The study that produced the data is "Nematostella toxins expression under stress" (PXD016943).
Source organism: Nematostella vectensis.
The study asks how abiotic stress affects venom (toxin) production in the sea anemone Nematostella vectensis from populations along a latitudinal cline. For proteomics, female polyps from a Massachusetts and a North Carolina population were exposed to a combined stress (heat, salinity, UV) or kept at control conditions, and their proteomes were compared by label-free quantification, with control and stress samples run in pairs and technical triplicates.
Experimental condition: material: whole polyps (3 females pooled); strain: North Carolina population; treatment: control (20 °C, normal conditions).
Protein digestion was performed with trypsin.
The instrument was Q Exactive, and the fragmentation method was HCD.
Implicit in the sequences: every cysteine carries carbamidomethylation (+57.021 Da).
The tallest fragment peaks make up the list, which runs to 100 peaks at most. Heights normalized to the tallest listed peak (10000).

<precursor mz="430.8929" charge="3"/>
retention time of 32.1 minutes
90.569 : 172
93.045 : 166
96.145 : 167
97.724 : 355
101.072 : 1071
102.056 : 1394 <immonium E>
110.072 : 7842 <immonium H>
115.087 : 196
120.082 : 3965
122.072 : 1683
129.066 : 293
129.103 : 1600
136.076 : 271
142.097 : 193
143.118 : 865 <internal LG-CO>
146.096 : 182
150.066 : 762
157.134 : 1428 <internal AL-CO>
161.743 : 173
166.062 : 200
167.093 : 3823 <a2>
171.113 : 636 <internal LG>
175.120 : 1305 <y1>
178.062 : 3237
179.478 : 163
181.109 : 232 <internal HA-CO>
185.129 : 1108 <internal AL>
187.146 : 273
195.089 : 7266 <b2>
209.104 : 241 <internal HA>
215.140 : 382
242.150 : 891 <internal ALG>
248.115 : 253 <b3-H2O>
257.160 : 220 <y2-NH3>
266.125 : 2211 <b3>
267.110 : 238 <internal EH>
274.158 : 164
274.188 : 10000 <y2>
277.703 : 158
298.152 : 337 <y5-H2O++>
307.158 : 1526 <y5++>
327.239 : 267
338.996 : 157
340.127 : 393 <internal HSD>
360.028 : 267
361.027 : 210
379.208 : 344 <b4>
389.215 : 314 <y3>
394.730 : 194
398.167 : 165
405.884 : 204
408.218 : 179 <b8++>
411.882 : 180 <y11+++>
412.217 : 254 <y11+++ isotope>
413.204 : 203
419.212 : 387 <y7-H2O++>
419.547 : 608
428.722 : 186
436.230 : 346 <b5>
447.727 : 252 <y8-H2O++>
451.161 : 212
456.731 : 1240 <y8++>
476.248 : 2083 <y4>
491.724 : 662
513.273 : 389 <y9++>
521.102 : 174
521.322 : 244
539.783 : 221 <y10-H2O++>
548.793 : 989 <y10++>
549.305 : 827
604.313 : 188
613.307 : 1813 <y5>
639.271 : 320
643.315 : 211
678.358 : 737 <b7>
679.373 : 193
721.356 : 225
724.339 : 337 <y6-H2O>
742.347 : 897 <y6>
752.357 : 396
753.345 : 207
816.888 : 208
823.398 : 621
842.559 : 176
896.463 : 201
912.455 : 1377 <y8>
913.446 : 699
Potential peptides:
#1 GHALGLEHSDVR, probability 99%
Monoisotopic mass: 1289.6476 Da | Precursor mass error: +7.1 ppm | Intensity explained: 69% | Cleavages seen: 11 of 11 | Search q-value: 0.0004 | From protein: Peptidase metallopeptidase domain-containing protein (NEMVEDRAFT_v1g82725, A7RIQ1) | Protein positions: 181-192 | Neutral mass: 1289.657 Da | Cleavage: one end was not made by the enzyme | Residues the ladder does not order: none